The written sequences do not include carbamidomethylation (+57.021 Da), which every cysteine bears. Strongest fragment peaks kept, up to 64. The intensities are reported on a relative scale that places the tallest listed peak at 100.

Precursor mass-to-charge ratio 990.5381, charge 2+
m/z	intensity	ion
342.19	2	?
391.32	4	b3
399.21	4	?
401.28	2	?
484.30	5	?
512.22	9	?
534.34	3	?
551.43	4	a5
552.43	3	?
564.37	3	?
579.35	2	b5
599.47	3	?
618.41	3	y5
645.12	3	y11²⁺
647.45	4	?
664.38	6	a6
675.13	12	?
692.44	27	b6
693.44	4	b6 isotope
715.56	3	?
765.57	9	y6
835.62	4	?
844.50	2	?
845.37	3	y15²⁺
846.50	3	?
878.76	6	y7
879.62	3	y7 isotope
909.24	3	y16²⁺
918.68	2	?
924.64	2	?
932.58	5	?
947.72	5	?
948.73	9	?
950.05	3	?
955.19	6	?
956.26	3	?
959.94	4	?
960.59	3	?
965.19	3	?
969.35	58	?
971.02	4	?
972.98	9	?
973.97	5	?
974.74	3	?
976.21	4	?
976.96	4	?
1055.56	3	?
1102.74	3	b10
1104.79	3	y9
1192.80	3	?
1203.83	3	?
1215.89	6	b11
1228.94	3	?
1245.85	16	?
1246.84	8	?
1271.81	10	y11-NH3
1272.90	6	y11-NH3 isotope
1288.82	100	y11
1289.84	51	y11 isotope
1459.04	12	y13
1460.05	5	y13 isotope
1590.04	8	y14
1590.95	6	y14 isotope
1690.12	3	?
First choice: YQVMGIPSLLIFKNGEK[Carbamyl] (55%) or YQVMGIPSLLIFK[Carbamyl]NGEK (25%)
The peaks do not settle the modification site.

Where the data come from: Organism: Bacillus subtilis subsp. subtilis str. 168. Sample conditions: strain: 168 trp+; material: cells; extract: Lys-C digest; method: LTQ Orbitrap Elite, CID. Spectra were acquired by CID fragmentation. The fragment scans are low resolution (about ±0.5 m/z).